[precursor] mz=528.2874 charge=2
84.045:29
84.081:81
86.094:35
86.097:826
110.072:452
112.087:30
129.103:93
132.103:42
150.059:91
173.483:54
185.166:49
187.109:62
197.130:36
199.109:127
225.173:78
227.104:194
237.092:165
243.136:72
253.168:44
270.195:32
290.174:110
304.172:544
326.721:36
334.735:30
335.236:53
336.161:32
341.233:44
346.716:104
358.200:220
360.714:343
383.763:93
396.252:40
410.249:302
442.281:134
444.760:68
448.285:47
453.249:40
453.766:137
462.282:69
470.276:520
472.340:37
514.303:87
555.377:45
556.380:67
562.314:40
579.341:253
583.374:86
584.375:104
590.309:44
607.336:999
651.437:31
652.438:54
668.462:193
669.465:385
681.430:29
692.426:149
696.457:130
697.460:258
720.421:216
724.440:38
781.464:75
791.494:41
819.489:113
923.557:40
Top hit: RLAEHIVSM
Chance of being right: 99%
Molecular formula: C45H78N14O13S | Mass error: +0.8 ppm | Explained intensity: 63% | Bond coverage: 7 of 8 | Taxon: Homo sapiens | Measured neutral mass: 1054.560 Da
Fragment matches: {"84.045": "imm E-H2O", "86.097": "imm L/I", "110.072": "imm H", "112.087": "imm R-NH3", "150.059": "y1", "187.109": "int VS", "237.092": "y2", "253.168": "b2-NH3", "270.195": "b2", "304.172": "b5²⁺", "336.161": "y3", "341.233": "b3", "360.714": "b6²⁺", "410.249": "b7²⁺", "442.281": "a4", "444.760": "b8-H2O²⁺", "453.249": "b4-NH3", "453.766": "b8²⁺", "470.276": "b4", "579.341": "a5", "590.309": "b5-NH3", "607.336": "b5", "692.426": "a6", "720.421": "b6", "791.494": "a7", "819.489": "b7"}

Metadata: The material is from Homo sapiens. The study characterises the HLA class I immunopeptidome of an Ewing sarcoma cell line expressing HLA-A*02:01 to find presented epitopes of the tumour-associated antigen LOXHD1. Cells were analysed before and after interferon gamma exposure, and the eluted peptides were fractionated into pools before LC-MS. Experimental condition: run type: fraction series; strain: SK-N-MC expressing HLA-A*02:01; material: cells; health: Ewing sarcoma; treatment: interferon gamma; dose: 100 IU/mL; time: 24 h; extract: HLA class I peptides (bb7.2 immunoprecipitation); fraction: 8. There was no protease digestion in this experiment. MS/MS on Orbitrap Fusion, fragmentation by HCD.